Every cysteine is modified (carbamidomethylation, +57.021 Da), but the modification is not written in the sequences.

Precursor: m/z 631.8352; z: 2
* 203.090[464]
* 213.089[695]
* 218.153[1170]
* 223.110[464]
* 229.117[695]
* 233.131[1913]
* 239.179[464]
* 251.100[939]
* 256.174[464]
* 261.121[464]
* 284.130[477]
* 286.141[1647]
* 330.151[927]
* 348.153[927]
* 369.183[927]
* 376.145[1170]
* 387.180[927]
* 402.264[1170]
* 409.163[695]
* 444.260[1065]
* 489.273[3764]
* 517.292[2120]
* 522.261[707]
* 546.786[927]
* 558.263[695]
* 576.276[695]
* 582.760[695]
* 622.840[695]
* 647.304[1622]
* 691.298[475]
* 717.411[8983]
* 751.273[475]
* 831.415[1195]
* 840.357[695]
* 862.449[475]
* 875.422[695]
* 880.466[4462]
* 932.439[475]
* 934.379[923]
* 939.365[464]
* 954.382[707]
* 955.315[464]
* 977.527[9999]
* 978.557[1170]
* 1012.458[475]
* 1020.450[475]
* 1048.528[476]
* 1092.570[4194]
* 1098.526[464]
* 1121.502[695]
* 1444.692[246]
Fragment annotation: 213.09 -> internal DP; 218.15 -> y2; 229.12 -> internal ID; 286.14 -> b3; 402.26 -> y4; 489.27 -> y9^2+; 517.29 -> y5; 546.79 -> y10^2+; 622.84 -> p-18^2+; 647.30 -> internal PYSLDA; 717.41 -> y7; 880.47 -> y8; 932.44 -> b9; 977.53 -> y9; 1092.57 -> y10; 1098.53 -> b11-18
Proposed sequence: GIDPYSLDALAK (confidence 0.99)
Molecular formula: C57H91N13O19 | Calculated mass: 1261.6554 Da | Error: +0.3 ppm | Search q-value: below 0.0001 | Precursor neutral mass: 1261.656 Da

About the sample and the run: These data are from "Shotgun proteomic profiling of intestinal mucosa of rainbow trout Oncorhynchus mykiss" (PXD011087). The sample derives from Oncorhynchus mykiss. Rainbow trout were bath-exposed to Yersinia ruckeri biotype 1 (CSF007-82) or biotype 2 (A7959-11), or mock-exposed to sterile broth, and the posterior intestinal mucosa was sampled to profile proteome changes. Pools of three fish form three biological replicates per group; these runs are the information-dependent acquisition runs at 3 days post exposure. Sample details: material: posterior intestinal mucosa; treatment: Yersinia ruckeri biotype 1 (CSF007-82) bath exposure; time: 3 days post exposure; extract: FASP tryptic digest. The protein sample was treated with trypsin for digestion. MS instrument: TripleTOF 5600.